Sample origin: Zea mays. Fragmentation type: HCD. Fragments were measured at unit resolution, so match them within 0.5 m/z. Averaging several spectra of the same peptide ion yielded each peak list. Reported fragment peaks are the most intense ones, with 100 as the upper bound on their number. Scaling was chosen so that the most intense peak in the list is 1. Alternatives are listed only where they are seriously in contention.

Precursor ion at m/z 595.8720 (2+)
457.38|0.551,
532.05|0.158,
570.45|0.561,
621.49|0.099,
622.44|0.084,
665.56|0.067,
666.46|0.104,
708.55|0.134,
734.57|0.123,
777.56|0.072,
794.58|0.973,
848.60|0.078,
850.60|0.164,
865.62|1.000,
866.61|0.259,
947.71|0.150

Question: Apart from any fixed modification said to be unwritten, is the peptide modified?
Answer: None to report.

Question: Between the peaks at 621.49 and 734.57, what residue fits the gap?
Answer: Gap 113.08: leucine or isoleucine (L/I), residue mass 113.08.

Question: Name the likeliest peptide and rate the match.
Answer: VILASHLGRPK (99%)

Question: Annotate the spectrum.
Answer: 457.38 [y4] | 570.45 [y5] | 621.49 [b6] | 734.57 [b7] | 777.56 [y7-NH3] | 794.58 [y7] | 848.60 [y8-NH3] | 865.62 [y8] | 866.61 [y8 M+1] | 947.71 [b9]

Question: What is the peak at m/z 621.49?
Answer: m/z 621.49 is labelled b6, which refers to the first 6 residues (VILASH), charge 1+.

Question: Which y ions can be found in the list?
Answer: y4, y5, y7 and y8.

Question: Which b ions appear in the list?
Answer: b6, b7 and b9.

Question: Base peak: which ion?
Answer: Ion y8 is the peak at m/z 865.62: the last 8 residues (ASHLGRPK), charge 1+.